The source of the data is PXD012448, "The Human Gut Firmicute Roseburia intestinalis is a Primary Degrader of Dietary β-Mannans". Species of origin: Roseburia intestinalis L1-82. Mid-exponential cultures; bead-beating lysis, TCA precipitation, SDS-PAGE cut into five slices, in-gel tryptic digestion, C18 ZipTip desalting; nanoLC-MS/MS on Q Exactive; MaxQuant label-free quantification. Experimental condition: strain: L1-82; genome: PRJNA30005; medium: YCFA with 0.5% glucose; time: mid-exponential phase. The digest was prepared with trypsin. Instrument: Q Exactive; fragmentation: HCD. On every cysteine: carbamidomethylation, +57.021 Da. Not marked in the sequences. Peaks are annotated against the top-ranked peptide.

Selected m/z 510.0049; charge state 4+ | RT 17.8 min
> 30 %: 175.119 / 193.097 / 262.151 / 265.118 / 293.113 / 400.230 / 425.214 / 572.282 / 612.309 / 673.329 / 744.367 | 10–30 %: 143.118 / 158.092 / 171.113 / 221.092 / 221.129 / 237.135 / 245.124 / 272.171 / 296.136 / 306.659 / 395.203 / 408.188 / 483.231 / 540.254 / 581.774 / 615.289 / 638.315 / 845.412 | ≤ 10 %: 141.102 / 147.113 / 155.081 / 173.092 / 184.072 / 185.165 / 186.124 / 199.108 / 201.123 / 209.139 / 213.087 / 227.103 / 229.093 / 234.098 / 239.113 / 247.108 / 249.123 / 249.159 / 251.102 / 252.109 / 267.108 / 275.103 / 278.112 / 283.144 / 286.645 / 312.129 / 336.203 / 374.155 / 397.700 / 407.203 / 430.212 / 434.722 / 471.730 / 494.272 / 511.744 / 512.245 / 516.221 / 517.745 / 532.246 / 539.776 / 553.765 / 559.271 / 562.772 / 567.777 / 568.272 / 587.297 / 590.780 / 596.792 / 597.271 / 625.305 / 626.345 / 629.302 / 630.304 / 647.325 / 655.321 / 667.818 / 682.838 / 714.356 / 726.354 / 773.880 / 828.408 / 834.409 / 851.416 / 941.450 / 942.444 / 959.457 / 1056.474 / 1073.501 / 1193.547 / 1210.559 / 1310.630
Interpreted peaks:
175.119: y1 +R
262.151: y2 +S
425.214: y3 +Y
572.282: y4 +F
286.645: y4^2
673.329: y5 +T
744.367: y6 +A
845.412: y7 +T
959.457: y8 +N
1073.501: y9 +N
1210.559: y10 +H
655.321: y11^2 +V
171.113: b2 +IG
629.302: b6
539.776: b10^2
596.792: b11^2 +N
647.325: b12^2 +T
682.838: b13^2 +A
158.092: y1-NH3
245.124: y2-NH3
407.203: y3-H2O
408.188: y3-NH3
726.354: y6-H2O
941.450: y8-H2O
1056.474: y9-NH3
597.271: y10-NH3^2
638.315: b12-H2O^2
143.118: a2
155.081: int TA-H2O
173.092: int TA
193.097: int GY-CO
209.139: int HV-CO
221.092: int GY
221.129: int TF-CO
229.093: int NN
237.135: int HV
239.113: int TH
249.123: int TF
251.102: int YS
252.109: int HN
278.112: int GYG
296.136: int GTH
336.203: int HVV
395.203: int GTHV
Possible sequences:
  IGYGTHVVHNNTATFYSR | firm, 99%
Formula: C91H133N27O27 | Monoisotopic mass: 2035.9864 Da | Share of listed intensity explained: 57% | Bonds covered: 13 of 17 | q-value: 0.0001 | Residues whose order the peaks leave open: I1-G2, Y3-H6